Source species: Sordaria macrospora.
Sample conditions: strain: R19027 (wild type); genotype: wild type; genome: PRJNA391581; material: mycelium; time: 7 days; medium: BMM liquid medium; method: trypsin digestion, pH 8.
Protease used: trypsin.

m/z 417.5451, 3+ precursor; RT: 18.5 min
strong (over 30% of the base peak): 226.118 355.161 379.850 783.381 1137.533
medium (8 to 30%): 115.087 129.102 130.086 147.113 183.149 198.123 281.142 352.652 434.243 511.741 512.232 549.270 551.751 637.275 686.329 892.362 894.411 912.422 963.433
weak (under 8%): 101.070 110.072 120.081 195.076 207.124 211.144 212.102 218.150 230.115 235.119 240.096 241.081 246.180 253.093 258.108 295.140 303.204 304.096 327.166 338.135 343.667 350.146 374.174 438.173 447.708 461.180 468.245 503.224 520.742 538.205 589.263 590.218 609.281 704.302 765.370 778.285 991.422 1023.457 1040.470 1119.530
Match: LPQEPHDMGVK, probability 0.99
Mods: none; Formula: C54H87N15O17S; Explained intensity: 82%; Backbone bonds with an ion: 10 of 10; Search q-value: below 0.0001; Source protein: Mediator of RNA polymerase II transcription subunit 17 (MED17, A0A8S8ZSG4); Protein positions: 200-210; Taxon: Sordaria macrospora; Observed mass: 1249.613 Da; Order taken from the database: none
Assignments:
imm. Q 101.070
imm. H 110.072
y1-18 129.102
y1-17 130.086
y1 147.113
a2 183.149
int PQ-28 198.123
int PH-28 207.124
b2 211.144
int PQ 226.118
int QE-28 230.115
int PH 235.119
int QE-18 240.096
y2 246.180
int HD 253.093
int QE 258.108
y3 303.204
int DMG 304.096
y6^2+ 343.667
int PHD 350.146
int PQE 355.161
y10^3+ 379.850
y4 434.243
y8-18^2+ 447.708
b4 468.245
b9^2+ 503.224
y9-18^2+ 511.741
y9-17^2+ 512.232
y9^2+ 520.742
int PHDMG 538.205
y5 549.270
int PHDMGV 637.275
y6 686.329
int PQEPHD 704.302
y7-18 765.370
y7 783.381
y8-18 894.411
y8 912.422
y9-17 1023.457
y9 1040.470
y10-18 1119.530
y10 1137.533